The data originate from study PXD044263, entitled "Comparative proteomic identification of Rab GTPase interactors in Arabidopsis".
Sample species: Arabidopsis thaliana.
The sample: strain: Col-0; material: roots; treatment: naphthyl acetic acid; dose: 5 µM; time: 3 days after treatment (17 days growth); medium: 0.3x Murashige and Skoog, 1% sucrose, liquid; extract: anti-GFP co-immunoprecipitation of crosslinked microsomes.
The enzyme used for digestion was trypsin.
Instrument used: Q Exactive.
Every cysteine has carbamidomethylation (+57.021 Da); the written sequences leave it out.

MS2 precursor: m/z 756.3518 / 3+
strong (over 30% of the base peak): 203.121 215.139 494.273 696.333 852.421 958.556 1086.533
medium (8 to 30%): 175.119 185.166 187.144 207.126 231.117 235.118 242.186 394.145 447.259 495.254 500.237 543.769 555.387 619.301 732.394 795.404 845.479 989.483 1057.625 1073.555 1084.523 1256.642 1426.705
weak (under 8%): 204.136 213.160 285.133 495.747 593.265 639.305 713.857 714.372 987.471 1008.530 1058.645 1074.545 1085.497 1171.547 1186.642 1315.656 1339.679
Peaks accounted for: {"y(1) +R": 175.119, "y(4) +AFT": 494.273, "y(6) +SD": 696.333, "y(7) +V": 795.404, "y(8) +G": 852.421, "y(9) +H": 989.483, "y(10) +P": 1086.533, "y(10)^2": 543.769, "y(12) +GL": 1256.642, "b(2) +VM": 231.117, "y(13)-64": 1339.679, "y(14)-64": 1426.705, "a(2)": 203.121, "internal PH-28": 207.126, "internal PH": 235.118, "internal FH": 285.133, "internal MFD": 394.145, "internal PHGVSD": 593.265}
Peptide: VMFDFHSM[Oxidation]GLPHGVSDAFTR
Est. probability: 90%
Calculated monoisotopic mass: 2266.0299 Da
Precursor error: +1.6 ppm
Explained intensity: 57%
Bond coverage: 9 of 19
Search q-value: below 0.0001
Measured neutral mass: 2266.034 Da
Stretches of unproven order: V1-M2, F3-M8, G9-L10, S15-D16, A17-T19
Probably co-isolated: TLLKVIILGDSGVGK [z=2] - y(2) 204.136, b(2) 215.139, y(5) 447.259, b(5) 555.387, y(8) 732.394, y(9) 845.479, y(10) 958.556, y(11) 1057.625